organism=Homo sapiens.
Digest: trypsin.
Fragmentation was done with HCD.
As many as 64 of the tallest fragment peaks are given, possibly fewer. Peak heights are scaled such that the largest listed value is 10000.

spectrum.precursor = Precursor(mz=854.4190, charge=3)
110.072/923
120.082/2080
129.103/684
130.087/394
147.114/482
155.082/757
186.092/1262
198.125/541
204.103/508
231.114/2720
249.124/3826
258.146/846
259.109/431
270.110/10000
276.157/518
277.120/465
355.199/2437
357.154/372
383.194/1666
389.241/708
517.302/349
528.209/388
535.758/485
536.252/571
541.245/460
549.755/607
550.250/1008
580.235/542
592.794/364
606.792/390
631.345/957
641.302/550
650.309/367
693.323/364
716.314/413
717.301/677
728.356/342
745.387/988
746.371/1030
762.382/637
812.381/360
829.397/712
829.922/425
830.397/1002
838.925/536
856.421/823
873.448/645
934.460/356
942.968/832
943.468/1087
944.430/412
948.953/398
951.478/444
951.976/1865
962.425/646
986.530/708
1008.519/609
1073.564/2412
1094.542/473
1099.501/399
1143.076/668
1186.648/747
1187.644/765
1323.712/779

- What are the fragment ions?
    147.114 y1 +K
  276.157 y2 +E
  389.241 y3 +L
  517.302 y4 +Q
  631.345 y5 +N
  745.387 y6 +N
  873.448 y7 +Q
  986.530 y8 +L
  1073.564 y9 +S
  1186.648 y10 +L
  1323.712 y11 +H
  838.925 y14++ +HTN[+0.9840]
  951.976 y16++ +PE
  1008.519 y17++ +L
  1094.542 y19++ +GD
  1143.076 y20++ +P
  762.382 y20+++
  277.120 b2 +EF
  129.103 y1-H2O
  130.087 y1-NH3
  258.146 y2-H2O
  728.356 y6-NH3
  856.421 y7-NH3
  829.922 y14-H2O++
  942.968 y16-H2O++
  943.468 y16-NH3++
  259.109 b2-H2O
  528.209 b5-H2O
  641.302 b6-H2O
  249.124 a2
  155.082 internal-PG
  270.110 internal-PGD
  357.154 internal-QNN
  383.194 internal-PGDL
  580.235 internal-PEHTN[+0.9840]
  717.301 internal-PEHTN[+0.9840]H
  110.072 immonium H
  120.082 immonium F
  1187.644 y10 isotope

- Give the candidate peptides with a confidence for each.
  EFPGDLPEHTN[+0.9840]HLSLQNNQLEK (very high)